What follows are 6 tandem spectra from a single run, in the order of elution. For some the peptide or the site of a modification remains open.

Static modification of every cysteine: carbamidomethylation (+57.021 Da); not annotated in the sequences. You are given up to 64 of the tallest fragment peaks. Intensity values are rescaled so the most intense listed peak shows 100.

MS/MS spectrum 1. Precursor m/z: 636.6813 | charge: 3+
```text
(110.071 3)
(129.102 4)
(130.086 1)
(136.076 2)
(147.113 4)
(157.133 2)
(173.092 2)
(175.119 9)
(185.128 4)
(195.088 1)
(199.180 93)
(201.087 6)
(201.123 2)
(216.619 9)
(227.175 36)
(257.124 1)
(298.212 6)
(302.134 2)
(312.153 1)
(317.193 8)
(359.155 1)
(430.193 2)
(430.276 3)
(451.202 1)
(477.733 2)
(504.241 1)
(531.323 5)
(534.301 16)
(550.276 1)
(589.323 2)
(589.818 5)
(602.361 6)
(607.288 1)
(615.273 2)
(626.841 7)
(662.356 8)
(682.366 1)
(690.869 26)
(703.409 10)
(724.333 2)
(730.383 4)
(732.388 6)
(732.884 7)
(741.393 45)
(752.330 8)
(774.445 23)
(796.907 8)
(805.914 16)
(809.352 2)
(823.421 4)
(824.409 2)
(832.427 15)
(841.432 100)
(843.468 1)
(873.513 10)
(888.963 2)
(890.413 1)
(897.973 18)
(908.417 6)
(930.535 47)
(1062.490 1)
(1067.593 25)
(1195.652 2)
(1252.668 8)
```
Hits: unknown

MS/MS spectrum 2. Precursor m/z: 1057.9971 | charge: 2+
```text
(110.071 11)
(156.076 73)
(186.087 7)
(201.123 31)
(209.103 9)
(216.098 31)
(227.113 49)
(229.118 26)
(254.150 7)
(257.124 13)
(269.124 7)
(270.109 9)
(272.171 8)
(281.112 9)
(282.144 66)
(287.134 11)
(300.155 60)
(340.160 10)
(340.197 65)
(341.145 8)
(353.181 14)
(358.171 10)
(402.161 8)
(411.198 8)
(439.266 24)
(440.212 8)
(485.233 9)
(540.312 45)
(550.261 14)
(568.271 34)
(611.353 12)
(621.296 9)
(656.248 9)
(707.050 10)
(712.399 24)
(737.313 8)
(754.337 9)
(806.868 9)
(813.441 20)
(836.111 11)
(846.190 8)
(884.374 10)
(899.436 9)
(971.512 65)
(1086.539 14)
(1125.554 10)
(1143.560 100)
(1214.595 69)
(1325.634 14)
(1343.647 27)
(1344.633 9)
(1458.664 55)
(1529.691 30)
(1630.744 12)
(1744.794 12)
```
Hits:
1) EVAANTADEAGDGTTTATVLAH (confident)
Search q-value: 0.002
Ion assignments: {"156.076": "y1", "227.113": "y2", "340.197": "y3", "439.266": "y4", "540.312": "y5", "611.353": "y6", "712.399": "y7", "813.441": "y8", "971.512": "y10", "1086.539": "y11", "1143.560": "y12", "1214.595": "y13", "1343.647": "y14", "1458.664": "y15", "1529.691": "y16", "1630.744": "y17", "1744.794": "y18", "229.118": "b2", "300.155": "b3", "485.233": "b5", "209.103": "y2-H2O", "1125.554": "y12-H2O", "1325.634": "y14-H2O", "806.868": "y17-H2O²⁺", "282.144": "b3-H2O", "353.181": "b4-H2O", "568.271": "b6-H2O", "754.337": "b8-H2O", "201.123": "a2", "186.087": "internal AN", "216.098": "internal NT", "257.124": "internal AAN", "269.124": "internal ANT-H2O", "287.134": "internal ANT", "358.171": "internal AANT", "402.161": "internal NTAD", "110.071": "immonium H"}

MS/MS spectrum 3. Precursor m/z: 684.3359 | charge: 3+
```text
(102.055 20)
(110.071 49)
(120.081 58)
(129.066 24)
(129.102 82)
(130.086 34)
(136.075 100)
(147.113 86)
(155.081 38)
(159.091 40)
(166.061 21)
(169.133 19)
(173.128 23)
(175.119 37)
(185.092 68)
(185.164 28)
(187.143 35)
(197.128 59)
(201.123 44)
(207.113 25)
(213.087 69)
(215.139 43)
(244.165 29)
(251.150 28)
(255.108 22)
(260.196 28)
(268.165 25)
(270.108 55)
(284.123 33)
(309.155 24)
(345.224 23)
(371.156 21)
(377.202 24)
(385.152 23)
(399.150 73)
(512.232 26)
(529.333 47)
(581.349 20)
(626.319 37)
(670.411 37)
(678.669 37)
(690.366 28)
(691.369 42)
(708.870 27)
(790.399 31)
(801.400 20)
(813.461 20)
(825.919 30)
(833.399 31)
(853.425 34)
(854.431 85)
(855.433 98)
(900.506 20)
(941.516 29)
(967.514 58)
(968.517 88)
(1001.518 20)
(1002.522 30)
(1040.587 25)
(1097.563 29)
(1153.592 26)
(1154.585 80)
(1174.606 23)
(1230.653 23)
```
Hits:
1) AGGSLSDM(+15.99)EFVQFHPTALK (fairly confident)
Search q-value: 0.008
Ion assignments: {"147.113": "y1", "260.196": "y2", "529.333": "y5", "813.461": "y7", "941.516": "y8", "1040.587": "y9", "833.399": "y14²⁺", "129.066": "b2", "129.102": "y1-H2O", "130.086": "y1-NH3", "801.400": "y14-CH4SO²⁺", "255.108": "b4-H2O", "102.055": "immonium E", "110.071": "immonium H", "120.081": "immonium F"}

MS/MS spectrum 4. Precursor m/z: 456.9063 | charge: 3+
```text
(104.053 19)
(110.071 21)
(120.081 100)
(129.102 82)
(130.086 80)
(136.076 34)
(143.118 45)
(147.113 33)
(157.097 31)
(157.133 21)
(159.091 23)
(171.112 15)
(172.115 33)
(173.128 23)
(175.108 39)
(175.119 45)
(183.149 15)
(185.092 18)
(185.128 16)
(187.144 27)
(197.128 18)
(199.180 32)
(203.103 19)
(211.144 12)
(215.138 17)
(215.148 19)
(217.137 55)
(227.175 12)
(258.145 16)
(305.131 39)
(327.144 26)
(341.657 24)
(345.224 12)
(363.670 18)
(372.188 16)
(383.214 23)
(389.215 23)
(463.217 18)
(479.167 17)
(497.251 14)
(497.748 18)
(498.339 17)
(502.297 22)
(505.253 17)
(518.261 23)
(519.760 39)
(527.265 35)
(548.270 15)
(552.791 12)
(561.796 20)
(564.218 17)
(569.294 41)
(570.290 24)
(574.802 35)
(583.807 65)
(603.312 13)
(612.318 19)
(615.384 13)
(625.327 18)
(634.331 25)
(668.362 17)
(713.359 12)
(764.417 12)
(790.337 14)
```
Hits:
1) TTLAIDTIINQK with a calcium ion in place of two protons (+37.947 Da) (unlocalised) (leaning)
2) TTIAIDTILNQK with a calcium ion in place of two protons (+37.947 Da); the site is not settled (doubtful)
Ion assignments under the best match: {"147.113": "y1", "389.215": "y3", "502.297": "y4", "615.384": "y5", "527.265": "y9²⁺", "583.807": "y10²⁺", "634.331": "y11²⁺", "203.103": "b2", "129.102": "y1-H2O", "130.086": "y1-NH3", "258.145": "y2-NH3", "372.188": "y3-NH3", "518.261": "y9-H2O²⁺", "574.802": "y10-H2O²⁺", "625.327": "y11-H2O²⁺", "185.092": "b2-H2O", "175.108": "a2"}

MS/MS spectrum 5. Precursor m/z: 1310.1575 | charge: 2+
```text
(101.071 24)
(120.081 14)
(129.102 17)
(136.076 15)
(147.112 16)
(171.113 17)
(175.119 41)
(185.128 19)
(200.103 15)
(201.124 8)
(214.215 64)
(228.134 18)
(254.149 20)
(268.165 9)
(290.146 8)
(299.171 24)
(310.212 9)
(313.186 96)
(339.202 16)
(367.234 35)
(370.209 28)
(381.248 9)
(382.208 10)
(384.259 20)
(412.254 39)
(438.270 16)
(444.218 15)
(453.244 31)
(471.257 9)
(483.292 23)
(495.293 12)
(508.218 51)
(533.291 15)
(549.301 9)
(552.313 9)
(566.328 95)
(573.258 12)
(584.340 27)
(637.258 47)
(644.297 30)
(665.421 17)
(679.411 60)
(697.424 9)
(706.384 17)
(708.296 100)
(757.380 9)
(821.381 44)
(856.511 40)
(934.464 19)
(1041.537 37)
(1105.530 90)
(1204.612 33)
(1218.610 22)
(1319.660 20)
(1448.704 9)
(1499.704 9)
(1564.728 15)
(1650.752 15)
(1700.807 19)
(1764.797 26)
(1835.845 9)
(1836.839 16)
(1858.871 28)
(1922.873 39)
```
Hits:
1) IAQVATISANSDETIGNLIAEAM(+15.99)DR (fairly confident)
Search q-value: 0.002
Ion assignments: {"175.119": "y1", "290.146": "y2", "508.218": "y4", "637.258": "y5", "708.296": "y6", "821.381": "y7", "934.464": "y8", "1105.530": "y10", "1218.610": "y11", "1319.660": "y12", "1448.704": "y13", "1650.752": "y15", "1764.797": "y16", "1835.845": "y17", "1922.873": "y18", "185.128": "b2", "313.186": "b3", "412.254": "b4", "483.292": "b5", "584.340": "b6", "697.424": "b7", "444.218": "y4-CH4SO", "573.258": "y5-CH4SO", "644.297": "y6-CH4SO", "757.380": "y7-CH4SO", "1041.537": "y10-CH4SO", "1700.807": "y16-CH4SO", "1858.871": "y18-CH4SO", "566.328": "b6-H2O", "679.411": "b7-H2O", "384.259": "a4", "171.113": "internal VA", "200.103": "internal AQ", "201.124": "internal IS", "228.134": "internal QV", "299.171": "internal AQV", "370.209": "internal AQVA", "101.071": "immonium Q", "1836.839": "y17 13C"}

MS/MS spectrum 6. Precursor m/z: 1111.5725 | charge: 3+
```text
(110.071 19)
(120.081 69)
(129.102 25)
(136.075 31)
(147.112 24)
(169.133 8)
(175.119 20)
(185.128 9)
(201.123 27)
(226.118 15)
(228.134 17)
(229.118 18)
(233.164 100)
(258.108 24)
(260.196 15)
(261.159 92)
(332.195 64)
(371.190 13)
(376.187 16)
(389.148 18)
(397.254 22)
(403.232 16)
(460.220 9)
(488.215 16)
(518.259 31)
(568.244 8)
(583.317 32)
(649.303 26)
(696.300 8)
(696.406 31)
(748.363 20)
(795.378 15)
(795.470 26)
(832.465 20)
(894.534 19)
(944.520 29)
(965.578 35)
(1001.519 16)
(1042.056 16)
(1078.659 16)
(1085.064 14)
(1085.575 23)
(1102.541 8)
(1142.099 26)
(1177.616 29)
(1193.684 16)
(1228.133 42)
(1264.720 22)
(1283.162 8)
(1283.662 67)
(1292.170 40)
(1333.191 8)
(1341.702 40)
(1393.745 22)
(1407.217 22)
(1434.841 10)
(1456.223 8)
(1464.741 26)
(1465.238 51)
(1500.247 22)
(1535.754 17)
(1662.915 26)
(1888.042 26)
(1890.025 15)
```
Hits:
1) FLAADMVQTANSGHPGAPMGLADIAVVLGEHLK picked at isotope +2 (confident)
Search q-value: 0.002
Ion assignments: {"147.112": "y1", "260.196": "y2", "397.254": "y3", "583.317": "y5", "696.406": "y6", "795.470": "y7", "894.534": "y8", "965.578": "y9", "1078.659": "y10", "1193.684": "y11", "1264.720": "y12", "1434.841": "y14", "1662.915": "y16", "1888.042": "y19", "944.520": "y19²⁺", "1085.064": "y22²⁺", "1142.099": "y23²⁺", "1177.616": "y24²⁺", "1228.133": "y25²⁺", "1292.170": "y26²⁺", "1341.702": "y27²⁺", "1407.217": "y28²⁺", "1464.741": "y29²⁺", "1500.247": "y30²⁺", "1535.754": "y31²⁺", "261.159": "b2", "332.195": "b3", "403.232": "b4", "518.259": "b5", "649.303": "b6", "748.363": "b7", "129.102": "y1-H2O", "1283.162": "y26-H2O²⁺", "1283.662": "y26-NH3²⁺", "1333.191": "y27-NH3²⁺", "1456.223": "y29-NH3²⁺", "233.164": "a2", "185.128": "internal LA", "201.123": "internal DI-CO", "226.118": "internal PGA", "228.134": "internal VQ", "229.118": "internal DI", "258.108": "internal AAD", "371.190": "internal LAAD", "389.148": "internal AADM", "460.220": "internal MVQT", "110.071": "immonium H", "120.081": "immonium F", "1085.575": "y22²⁺ 13C", "1465.238": "y29²⁺ 13C"}

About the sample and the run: Recorded for this sample: organism: microbial mat metagenome (Epsilon- and Gammaproteobacteria); material: filamentous microbial biofilm; setting: shallow-water marine gas vent, about 3 m depth; extract: total protein, Laemmli buffer and urea, in-gel trypsin digest; method: label-free nanoLC-MS/MS, C18, Q Exactive HF, data-dependent acquisition. The protein sample was treated with trypsin for digestion.